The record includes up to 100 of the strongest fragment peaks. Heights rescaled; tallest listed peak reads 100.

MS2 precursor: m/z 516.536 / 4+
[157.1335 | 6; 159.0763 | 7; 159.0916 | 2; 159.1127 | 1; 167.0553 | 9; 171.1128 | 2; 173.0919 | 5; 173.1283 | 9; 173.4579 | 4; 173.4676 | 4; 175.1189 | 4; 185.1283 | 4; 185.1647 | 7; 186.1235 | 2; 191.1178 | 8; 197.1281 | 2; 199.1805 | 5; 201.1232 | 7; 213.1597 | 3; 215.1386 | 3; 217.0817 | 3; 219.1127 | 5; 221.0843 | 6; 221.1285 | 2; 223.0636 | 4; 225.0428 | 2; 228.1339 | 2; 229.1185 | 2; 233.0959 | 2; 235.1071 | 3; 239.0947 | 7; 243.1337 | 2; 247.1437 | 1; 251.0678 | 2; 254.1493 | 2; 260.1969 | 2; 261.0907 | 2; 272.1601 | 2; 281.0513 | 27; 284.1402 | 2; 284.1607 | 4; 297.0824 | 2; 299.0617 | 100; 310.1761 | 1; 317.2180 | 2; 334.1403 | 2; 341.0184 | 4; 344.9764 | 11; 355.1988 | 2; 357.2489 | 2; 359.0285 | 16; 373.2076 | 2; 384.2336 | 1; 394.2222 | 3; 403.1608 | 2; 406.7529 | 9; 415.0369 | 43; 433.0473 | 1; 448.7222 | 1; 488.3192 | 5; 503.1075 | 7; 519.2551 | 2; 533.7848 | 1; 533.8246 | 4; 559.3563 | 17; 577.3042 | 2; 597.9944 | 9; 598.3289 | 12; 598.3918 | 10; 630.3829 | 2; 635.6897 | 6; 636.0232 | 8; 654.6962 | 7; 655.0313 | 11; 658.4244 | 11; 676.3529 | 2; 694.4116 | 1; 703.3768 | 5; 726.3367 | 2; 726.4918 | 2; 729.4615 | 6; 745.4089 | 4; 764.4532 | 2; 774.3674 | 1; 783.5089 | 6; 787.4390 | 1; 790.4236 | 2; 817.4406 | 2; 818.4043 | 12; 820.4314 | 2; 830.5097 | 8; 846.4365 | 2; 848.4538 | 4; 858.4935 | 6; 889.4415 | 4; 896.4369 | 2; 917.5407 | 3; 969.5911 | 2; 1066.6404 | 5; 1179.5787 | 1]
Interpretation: TGIGRPGPC[Carbamidomethyl]TPWGKPALGLK
Estimated probability: 90%
Molecular formula: C93H151N27O24S | Calculated monoisotopic mass: 2062.1146 Da | Bonds covered: 11 of 19 | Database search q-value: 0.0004 | Neutral mass: 2062.115 Da | Residues whose order the peaks leave open: G4-C9, P15-L17, L19-K20
Fragment ions: 598.3289 = y(17)+++ isotope, 655.0313 = y(19)+++ isotope, 598.3918 = y(6)+, 597.9944 = y(17)+++, 636.0232 = y(18)+++ isotope, 654.6962 = y(19)+++, 159.0763 = b(2)+, 783.5089 = y(8)+, 635.6897 = y(18)+++, 1066.6404 = y(10)+, 533.8246 = y(10)++, 969.5911 = y(9)+, 260.1969 = y(2)+, 254.1493 = b(3)-H2O+, 272.1601 = b(3)+, 159.0916 = imm W, 317.2180 = y(3)+, 896.4369 = b(9)+, 726.4918 = y(7)+, 159.1127 = y(3)++, 448.7222 = b(9)++

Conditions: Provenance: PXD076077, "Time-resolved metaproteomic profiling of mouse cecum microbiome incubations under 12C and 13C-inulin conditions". Proteins were subjected to digestion with trypsin. Instrument = Orbitrap Fusion; fragmentation = HCD.